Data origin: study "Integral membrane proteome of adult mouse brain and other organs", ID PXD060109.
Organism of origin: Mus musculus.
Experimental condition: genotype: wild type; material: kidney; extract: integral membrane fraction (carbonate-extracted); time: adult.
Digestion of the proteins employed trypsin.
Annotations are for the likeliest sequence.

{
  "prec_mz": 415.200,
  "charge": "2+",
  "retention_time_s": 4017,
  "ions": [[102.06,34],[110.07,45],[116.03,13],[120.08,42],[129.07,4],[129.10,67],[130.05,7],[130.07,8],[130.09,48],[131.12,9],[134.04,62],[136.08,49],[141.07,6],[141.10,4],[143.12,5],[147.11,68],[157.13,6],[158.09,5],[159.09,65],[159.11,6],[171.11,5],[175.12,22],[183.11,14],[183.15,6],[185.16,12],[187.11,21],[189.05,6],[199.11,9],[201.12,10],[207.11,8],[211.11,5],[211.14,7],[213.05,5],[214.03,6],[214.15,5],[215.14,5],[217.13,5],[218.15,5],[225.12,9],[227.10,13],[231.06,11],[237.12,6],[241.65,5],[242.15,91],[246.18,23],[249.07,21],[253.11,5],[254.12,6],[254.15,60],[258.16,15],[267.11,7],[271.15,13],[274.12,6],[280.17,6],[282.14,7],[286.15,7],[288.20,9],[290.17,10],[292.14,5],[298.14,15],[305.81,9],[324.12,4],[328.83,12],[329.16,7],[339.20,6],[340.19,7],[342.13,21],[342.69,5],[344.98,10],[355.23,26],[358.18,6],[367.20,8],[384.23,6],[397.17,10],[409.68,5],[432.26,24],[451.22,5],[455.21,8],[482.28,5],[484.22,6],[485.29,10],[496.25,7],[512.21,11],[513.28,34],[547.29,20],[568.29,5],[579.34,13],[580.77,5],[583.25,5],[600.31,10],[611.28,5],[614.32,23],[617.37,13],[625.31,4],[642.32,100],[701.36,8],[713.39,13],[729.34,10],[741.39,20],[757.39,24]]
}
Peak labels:
- 134.04: y1 +D
- 249.07: y2 +D
- 242.15: b2 +IQ
- 355.23: b3 +L
- 116.03: y1-H2O
- 231.06: y2-H2O
- 225.12: b2-NH3
- 214.15: a2
- 102.06: imm E
Interpretation: IQLPEDD - 0.80